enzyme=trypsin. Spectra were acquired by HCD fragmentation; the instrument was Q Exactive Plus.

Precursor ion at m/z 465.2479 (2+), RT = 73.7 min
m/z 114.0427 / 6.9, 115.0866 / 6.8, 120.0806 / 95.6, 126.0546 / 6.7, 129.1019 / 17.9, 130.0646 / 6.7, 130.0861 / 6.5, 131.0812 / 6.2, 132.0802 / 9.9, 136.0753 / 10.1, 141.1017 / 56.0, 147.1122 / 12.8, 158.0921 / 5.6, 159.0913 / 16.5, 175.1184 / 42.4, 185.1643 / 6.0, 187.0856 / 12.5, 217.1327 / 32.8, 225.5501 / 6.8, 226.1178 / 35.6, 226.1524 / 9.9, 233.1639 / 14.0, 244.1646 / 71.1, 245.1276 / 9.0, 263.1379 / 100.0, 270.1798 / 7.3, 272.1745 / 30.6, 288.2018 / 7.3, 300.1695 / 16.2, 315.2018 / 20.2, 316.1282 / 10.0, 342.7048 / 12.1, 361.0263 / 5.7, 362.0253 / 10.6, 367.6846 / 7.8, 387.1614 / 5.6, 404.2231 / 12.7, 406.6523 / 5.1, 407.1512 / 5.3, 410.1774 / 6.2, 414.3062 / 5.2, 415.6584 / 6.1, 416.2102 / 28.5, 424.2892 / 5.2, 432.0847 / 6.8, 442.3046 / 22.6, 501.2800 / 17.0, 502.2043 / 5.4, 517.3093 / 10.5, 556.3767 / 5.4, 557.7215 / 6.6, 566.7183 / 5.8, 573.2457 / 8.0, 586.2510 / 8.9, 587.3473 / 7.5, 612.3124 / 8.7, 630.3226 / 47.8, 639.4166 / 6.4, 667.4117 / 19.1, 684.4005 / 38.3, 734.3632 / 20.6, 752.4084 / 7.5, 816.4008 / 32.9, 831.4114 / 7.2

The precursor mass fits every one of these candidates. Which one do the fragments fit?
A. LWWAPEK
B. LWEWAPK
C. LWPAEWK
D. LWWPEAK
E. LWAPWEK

Option B. Matched b and y ions stand at 4 for A, 7 for B, 4 for C, 4 for D and 4 for E.

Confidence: very strong
Peak identities:
ion	m/z
y1-H2O	129.10
y1-NH3	130.09
y1	147.11
imm W	159.09
y2-H2O	226.15
y2	244.16
a2	272.17
b2	300.17
y3	315.20
y4	501.28
internal-WEW	502.20
internal-WEWA	573.25
y5-H2O	612.31
y5	630.32
y6	816.40